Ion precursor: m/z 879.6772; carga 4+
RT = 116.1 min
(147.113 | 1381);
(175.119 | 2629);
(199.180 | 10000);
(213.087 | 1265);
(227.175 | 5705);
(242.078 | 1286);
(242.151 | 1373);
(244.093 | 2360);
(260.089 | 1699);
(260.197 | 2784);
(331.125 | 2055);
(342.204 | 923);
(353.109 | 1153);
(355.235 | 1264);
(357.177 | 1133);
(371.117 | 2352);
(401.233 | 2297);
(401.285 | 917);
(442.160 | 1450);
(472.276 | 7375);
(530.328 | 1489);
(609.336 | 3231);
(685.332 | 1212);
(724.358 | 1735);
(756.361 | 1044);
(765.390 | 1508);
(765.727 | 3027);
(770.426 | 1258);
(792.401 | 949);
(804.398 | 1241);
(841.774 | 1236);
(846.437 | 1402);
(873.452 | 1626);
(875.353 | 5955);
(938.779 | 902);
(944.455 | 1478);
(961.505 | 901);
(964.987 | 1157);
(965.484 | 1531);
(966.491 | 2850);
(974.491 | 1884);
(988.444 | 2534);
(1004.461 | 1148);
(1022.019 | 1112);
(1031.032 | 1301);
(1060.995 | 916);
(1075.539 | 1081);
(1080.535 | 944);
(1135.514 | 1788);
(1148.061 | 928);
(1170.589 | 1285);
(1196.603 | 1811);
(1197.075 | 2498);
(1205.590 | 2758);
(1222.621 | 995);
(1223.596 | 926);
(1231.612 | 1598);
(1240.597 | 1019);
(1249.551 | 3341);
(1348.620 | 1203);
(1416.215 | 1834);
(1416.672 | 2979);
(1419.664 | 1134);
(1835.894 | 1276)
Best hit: LLQDSGAPDGTLNIIHGQHEAVNFIC(+47.98)DHPDIK, 90%
Molecular formula: C151H235N43O52S | Theoretical neutral mass: 3514.6787 Da | Precursor error: +0.3 ppm | Protein: Methylmalonate-semialdehyde/malonate-semialdehyde dehydrogenase [acylating], mitochondrial (Aldh6a1, Q02253) | Location: 224-255 | Observed mass: 3514.680 Da
Ion assignments:
mz,ion
147.113,y1
260.197,y2
472.276,y4
609.336,y5
724.358,y6
875.353,y7
988.444,y8
1135.514,y9
1249.551,y10
1348.620,y11
1419.664,y12
1004.461,y17++
1060.995,y18++
944.455,y25+++
227.175,b2
355.235,b3
1075.539,b21-H2O++
199.180,a2
213.087,int(PD)
242.078,int(DSG-H2O)
242.151,int(LQ)
244.093,int(QD)
260.089,int(DSG)
331.125,int(QDS)
357.177,int(LQD)

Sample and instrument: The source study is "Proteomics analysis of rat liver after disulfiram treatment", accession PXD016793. This sample is of Rattus norvegicus origin. The sample: strain: Sprague-Dawley; material: liver; treatment: none (standard diet alone); dose: 0 mg/kg body weight; medium: standard diet; time: 12 weeks. Digest: trypsin. Measured on Q Exactive (HCD).